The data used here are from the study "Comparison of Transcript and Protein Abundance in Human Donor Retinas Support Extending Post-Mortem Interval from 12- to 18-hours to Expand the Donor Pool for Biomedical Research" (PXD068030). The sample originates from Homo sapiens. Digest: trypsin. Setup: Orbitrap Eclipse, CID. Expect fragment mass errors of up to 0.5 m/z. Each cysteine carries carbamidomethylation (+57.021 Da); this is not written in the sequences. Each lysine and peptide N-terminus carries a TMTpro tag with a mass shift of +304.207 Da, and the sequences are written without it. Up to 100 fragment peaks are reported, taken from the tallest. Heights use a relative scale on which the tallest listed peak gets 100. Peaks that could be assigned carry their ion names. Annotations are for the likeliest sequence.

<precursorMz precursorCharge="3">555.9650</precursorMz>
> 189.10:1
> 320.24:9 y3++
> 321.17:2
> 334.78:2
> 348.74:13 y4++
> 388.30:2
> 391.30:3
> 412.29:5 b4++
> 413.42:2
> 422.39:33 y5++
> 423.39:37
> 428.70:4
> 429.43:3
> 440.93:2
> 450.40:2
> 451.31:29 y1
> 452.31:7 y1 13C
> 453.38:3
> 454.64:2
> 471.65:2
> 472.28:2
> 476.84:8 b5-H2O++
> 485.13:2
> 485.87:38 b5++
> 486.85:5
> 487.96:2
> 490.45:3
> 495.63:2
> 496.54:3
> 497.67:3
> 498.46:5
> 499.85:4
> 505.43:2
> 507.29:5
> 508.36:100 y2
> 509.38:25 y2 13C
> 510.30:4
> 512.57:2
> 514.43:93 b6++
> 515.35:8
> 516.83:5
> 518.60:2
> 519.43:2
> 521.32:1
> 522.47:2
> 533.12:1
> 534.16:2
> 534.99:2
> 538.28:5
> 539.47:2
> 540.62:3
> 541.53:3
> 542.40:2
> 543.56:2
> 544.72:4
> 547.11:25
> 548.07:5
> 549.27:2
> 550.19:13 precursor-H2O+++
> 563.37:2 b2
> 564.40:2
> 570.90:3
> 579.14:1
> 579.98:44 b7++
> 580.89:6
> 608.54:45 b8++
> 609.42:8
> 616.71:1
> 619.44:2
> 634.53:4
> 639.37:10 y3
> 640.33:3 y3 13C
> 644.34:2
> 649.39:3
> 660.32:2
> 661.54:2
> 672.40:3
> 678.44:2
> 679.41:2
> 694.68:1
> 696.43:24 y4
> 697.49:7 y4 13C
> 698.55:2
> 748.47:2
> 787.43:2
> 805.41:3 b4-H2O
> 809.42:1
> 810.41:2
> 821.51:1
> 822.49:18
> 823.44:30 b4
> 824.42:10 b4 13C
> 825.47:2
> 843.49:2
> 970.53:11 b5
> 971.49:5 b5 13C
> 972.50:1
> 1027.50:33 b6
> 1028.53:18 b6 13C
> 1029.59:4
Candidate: EEPYFGMGK
Confidence: 99%
PTMs: only the fixed ones
Chemical formula: C64[13C]14H118N12[15N]4O21S
Mass error: +0.1 ppm
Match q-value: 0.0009
From protein: Alpha-ketoglutarate-dependent dioxygenase FTO (FTO, Q9C0B1)
Protein positions: 217-225
Organism: Homo sapiens
Residues whose order the peaks leave open: E1-E2, P3-Y4